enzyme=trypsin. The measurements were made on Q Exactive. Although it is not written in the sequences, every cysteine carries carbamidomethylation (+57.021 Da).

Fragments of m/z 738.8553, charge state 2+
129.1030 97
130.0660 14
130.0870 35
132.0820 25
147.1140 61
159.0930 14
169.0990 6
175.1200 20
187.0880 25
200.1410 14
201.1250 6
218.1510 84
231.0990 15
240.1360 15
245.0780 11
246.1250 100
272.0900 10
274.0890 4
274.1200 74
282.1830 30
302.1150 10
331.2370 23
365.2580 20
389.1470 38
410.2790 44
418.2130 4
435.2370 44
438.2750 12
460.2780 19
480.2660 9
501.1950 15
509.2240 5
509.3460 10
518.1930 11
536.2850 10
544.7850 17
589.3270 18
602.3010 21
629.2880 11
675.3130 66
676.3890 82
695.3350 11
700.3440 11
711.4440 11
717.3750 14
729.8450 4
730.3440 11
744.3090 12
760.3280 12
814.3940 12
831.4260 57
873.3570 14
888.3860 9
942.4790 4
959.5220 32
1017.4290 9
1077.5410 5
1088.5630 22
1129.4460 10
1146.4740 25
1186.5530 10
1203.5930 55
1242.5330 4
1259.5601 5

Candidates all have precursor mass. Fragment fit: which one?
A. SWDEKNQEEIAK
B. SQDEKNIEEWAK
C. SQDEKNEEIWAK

A: SWDEKNQEEIAK.

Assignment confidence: high
Identified fragments: 246.1250 = a2; 129.1030 = y1-H2O; 218.1510 = y2; 274.1200 = b2; 147.1140 = y1; 831.4260 = y7; 1203.5930 = y10; 389.1470 = b3; 130.0870 = y1-NH3; 959.5220 = y8; 1146.4740 = b9; 331.2370 = y3; 1088.5630 = y9; 602.3010 = y10^2+; 460.2780 = y4; 589.3270 = y5; 544.7850 = y9^2+; 501.1950 = internal NQEE; 159.0930 = imm W; 200.1410 = y2-H2O; 717.3750 = y6; 760.3280 = b6; 814.3940 = y7-NH3; 730.3440 = parent-NH3^2+; 518.1930 = b4; 695.3350 = y11^2+; 245.0780 = internal DE; 700.3440 = y6-NH3; 1129.4460 = b9-NH3; 1186.5530 = y10-NH3; 302.1150 = internal WD; 1017.4290 = b8; 888.3860 = b7; 480.2660 = y8^2+; 201.1250 = y2-NH3; 1259.5601 = b10; 509.2240 = b8^2+; 1242.5330 = b10-NH3; 942.4790 = y8-NH3; 729.8450 = parent-H2O^2+